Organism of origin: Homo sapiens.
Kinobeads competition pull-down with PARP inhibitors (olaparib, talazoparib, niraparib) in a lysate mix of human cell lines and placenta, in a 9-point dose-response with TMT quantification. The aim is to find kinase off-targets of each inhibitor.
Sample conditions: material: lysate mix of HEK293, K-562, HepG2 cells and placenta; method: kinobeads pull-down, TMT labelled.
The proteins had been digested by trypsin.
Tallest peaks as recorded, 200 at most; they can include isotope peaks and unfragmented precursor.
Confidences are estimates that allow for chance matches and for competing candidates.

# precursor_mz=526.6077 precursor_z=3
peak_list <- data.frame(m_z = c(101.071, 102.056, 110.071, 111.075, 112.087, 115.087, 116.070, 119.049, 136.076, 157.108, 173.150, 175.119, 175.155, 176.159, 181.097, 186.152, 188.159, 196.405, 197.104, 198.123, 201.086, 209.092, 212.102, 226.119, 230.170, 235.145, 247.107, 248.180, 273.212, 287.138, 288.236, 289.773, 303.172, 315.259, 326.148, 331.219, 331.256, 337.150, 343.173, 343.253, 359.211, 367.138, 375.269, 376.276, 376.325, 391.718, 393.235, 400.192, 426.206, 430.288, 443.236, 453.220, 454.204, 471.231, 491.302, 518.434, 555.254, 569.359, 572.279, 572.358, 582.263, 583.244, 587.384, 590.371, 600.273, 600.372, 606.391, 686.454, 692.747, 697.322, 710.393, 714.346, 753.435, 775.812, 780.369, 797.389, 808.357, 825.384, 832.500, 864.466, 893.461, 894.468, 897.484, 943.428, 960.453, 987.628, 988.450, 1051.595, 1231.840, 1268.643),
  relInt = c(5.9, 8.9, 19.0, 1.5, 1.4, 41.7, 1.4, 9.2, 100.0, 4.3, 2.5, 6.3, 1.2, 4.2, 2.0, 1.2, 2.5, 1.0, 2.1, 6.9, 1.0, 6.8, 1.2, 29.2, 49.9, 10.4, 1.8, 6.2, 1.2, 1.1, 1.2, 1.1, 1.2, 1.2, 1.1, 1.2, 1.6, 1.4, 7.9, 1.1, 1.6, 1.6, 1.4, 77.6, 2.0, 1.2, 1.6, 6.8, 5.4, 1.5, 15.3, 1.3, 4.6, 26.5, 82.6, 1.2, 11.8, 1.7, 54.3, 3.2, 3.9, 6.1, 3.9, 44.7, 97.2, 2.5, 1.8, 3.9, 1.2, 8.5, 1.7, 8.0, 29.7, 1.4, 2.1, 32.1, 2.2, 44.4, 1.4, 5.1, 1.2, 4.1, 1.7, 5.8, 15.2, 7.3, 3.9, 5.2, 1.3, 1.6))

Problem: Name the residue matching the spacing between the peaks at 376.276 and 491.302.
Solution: The peaks are 115.026 apart, matching aspartate (D) with residue mass 115.027.

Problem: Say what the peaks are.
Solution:
376.276  y1
491.302  y2
590.371  y3
753.435  y4
343.173  b3
400.192  b4
471.231  b5
600.273  b6
697.322  b7
825.384  b8
988.450  b9
572.358  y3-H2O
864.466  y5-NH3
197.104  b2-NH3
326.148  b3-NH3
453.220  b5-H2O
454.204  b5-NH3
582.263  b6-H2O
583.244  b6-NH3
808.357  b8-NH3
443.236  a5
572.279  a6
797.389  a8
960.453  a9
198.123  internal-PQ-CO
201.086  internal-AE
226.119  internal-PQ
101.071  Imm-Q
102.056  Imm-E
112.087  Imm-R-NH3
136.076  Imm-Y
230.170  intact tag

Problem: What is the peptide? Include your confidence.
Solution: RGEGAEPQYVDK[TMT6plex] 99%

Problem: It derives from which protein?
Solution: Fructosamine-3-kinase (FN3K, Q9H479), residues 131 to 142.